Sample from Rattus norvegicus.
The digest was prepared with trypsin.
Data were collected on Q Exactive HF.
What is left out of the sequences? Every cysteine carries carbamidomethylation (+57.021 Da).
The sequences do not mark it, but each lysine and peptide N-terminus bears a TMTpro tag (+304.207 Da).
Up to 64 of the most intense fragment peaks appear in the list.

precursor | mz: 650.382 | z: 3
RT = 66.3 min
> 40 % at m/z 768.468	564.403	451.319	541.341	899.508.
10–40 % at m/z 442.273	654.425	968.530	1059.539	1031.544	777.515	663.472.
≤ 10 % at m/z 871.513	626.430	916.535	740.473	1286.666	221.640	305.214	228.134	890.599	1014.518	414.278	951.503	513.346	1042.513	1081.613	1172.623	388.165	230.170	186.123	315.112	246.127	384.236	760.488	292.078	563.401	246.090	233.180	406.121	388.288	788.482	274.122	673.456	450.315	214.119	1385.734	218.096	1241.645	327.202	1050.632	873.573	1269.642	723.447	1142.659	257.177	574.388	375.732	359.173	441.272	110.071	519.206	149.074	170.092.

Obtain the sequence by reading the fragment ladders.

Precursor (3+) at m/z 650.382: neutral mass 1948.124 Da.

The y ions, taken from the C-terminus, build up from water plus a proton (19.018):
y1 451.319: +432.301 = K(+304.21)
y2 564.403: +113.084 = L/I
y3 663.472: +99.069 = V
y4 777.515: +114.043 = N
y5 890.599: +113.084 = L/I
y6 1050.632: +160.033 = C(+57.02)
Spacing between the final y ion and MH+: 898.50 = a gap that this step does not resolve

b fragments, read from the N-terminus, starting with one proton (1.007):
b1 442.273: +441.266 = H with the terminal +304.21
b2 541.341: +99.068 = V
b3 654.425: +113.084 = L/I
b4 768.468: +114.043 = N
b5 899.508: +131.040 = M
b6 1059.539: +160.031 = C(+57.02)
b7 1172.623: +113.084 = L/I
b8 1286.666: +114.043 = N
b9 1385.734: +99.068 = V
End of the b ladder to MH+ - H2O: 545.39 = a gap that could be K(+304.21) + L/I

The peptide matched here is HVINMCLNVIK; its mass is calculated as 1948.125 Da. Note that the steps do not separate L from I.

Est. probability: 99%
Identified fragments: 451.319 y1 | 564.403 y2 | 663.472 y3 | 777.515 y4 | 890.599 y5 | 1050.632 y6 | 442.273 b1 | 221.640 b1++ | 541.341 b2 | 654.425 b3 | 768.468 b4 | 899.508 b5 | 1059.539 b6 | 1172.623 b7 | 1286.666 b8 | 1385.734 b9 | 760.488 y4-NH3 | 873.573 y5-NH3 | 375.732 b4-H2O++ | 1042.513 b6-NH3 | 1269.642 b8-NH3 | 414.278 a1 | 513.346 a2 | 626.430 a3 | 740.473 a4 | 871.513 a5 | 1031.544 a6 | 186.123 internal-NV-CO | 214.119 internal-NV | 218.096 internal-NM-CO | 228.134 internal-IN | 246.090 internal-NM | 246.127 internal-CL-CO | 274.122 internal-CL | 292.078 internal-MC | 327.202 internal-VIN | 359.173 internal-INM | 388.165 internal-CLN | 406.121 internal-NMC | 519.206 internal-INMC | 110.071 Imm-H | 305.214 tag ion